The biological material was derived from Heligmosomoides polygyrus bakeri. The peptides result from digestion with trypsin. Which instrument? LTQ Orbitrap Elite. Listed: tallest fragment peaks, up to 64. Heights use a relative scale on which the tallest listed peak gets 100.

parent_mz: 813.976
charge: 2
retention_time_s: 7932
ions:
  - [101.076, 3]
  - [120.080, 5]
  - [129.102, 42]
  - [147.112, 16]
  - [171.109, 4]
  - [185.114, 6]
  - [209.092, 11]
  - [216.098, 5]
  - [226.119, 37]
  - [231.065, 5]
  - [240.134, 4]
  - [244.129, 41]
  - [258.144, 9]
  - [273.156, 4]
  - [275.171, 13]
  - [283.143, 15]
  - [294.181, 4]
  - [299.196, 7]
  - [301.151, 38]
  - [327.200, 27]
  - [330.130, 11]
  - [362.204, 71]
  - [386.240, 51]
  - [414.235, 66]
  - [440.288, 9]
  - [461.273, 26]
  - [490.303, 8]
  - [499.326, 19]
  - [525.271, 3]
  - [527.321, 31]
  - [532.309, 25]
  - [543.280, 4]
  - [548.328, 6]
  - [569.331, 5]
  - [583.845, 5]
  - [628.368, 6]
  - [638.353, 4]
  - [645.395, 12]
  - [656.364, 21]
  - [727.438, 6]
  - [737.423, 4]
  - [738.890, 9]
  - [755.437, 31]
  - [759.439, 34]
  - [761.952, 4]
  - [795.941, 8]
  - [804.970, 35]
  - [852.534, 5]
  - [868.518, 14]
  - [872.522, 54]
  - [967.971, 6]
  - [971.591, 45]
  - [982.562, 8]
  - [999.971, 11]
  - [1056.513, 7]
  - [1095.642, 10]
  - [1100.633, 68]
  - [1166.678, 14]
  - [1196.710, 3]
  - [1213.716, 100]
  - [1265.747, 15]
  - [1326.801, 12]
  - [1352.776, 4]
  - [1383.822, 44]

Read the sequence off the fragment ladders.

The neutral mass calculated from the precursor m/z 813.976 and charge 2+ is 1625.937 Da.

The y ions, taken from the C-terminus, build up from water plus a proton (19.018):
y1 147.112: +128.094 = K
y2 275.171: +128.059 = Q
y3 362.204: +87.033 = S
y4 461.273: +99.069 = V
y5 532.309: +71.036 = A
y6 645.395: +113.086 = L/I
y7 759.439: +114.044 = N
y8 872.522: +113.083 = L/I
y9 971.591: +99.069 = V
y10 1100.633: +129.042 = E
y11 1213.716: +113.083 = L/I
y12 1326.801: +113.085 = L/I
y13 1383.822: +57.021 = G
From: last y ion; to: whole peptide (MH+); difference: 243.12 = a gap, perhaps D + K, or R + S

The b-ion series, read from the N-terminus, with a start of 1.007 (one proton):
b2 244.129: +243.122 = a gap, perhaps D + K, or R + S
b3 301.151: +57.022 = G
b4 414.235: +113.084 = L/I
b5 527.321: +113.086 = L/I
b6 656.364: +129.043 = E
b7 755.437: +99.073 = V
b8 868.518: +113.081 = L/I
b9 982.562: +114.044 = N
b10 1095.642: +113.080 = L/I
b11 1166.678: +71.036 = A
b12 1265.747: +99.069 = V
b13 1352.776: +87.029 = S
Whole peptide (MH+, less water) minus the last b ion: 256.16 = a gap, perhaps K + Q

Sequence with mass gaps: {243.122}GLLEVLNLAVSQK. L stands for leucine or isoleucine, which have the same mass.

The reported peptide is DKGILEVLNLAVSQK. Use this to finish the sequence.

DK weighs 243.122, for the gap of 243.122.
Its calculated mass is 1625.935 Da, and the precursor gives 1625.937.

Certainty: 99%
Ions assigned:
147.11 y(1)
275.17 y(2)
362.20 y(3)
461.27 y(4)
532.31 y(5)
645.40 y(6)
759.44 y(7)
872.52 y(8)
971.59 y(9)
1100.63 y(10)
1213.72 y(11)
1326.80 y(12)
1383.82 y(13)
244.13 b(2)
301.15 b(3)
414.24 b(4)
527.32 b(5)
656.36 b(6)
755.44 b(7)
868.52 b(8)
982.56 b(9)
1095.64 b(10)
548.33 b(10)++
1166.68 b(11)
583.85 b(11)++
1265.75 b(12)
1352.78 b(13)
129.10 y(1)-H2O
258.14 y(2)-NH3
628.37 y(6)-NH3
226.12 b(2)-H2O
283.14 b(3)-H2O
638.35 b(6)-H2O
737.42 b(7)-H2O
273.16 a(3)
386.24 a(4)
499.33 a(5)
727.44 a(7)
804.97 parent-H2O++
216.10 int. SQ
440.29 int. VLNL